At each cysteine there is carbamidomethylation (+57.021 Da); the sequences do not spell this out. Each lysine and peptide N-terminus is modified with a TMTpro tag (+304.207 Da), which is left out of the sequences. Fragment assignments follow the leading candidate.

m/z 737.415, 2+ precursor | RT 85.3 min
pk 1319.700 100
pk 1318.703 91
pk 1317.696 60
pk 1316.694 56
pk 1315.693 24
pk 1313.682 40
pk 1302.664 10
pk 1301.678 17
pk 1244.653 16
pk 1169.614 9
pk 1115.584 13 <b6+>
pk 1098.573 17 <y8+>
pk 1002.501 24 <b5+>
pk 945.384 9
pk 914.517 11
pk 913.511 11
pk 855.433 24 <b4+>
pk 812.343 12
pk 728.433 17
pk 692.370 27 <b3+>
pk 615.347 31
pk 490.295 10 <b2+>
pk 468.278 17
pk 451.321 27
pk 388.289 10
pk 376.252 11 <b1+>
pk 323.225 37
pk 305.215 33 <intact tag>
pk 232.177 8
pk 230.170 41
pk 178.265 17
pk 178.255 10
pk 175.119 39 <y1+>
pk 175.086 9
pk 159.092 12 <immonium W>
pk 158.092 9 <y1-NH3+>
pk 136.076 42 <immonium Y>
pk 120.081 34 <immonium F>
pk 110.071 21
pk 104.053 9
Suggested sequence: ANW[Oxidation]YFLLAR, very likely
PTMs: oxidation on W3
Matched intensity: 29%
Backbone bonds with an ion: 7 of 8
Protein match: Medium-chain specific acyl-CoA dehydrogenase, mitochondrial (Acadm, P45952)

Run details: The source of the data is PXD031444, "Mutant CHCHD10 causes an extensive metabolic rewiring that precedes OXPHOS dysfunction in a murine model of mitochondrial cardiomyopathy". Source organism: Mus musculus. Conditions of this sample: material: heart. The proteins had been digested by trypsin. The peptide ions were fragmented by HCD; the mass spectrometer was Orbitrap Fusion Lumos.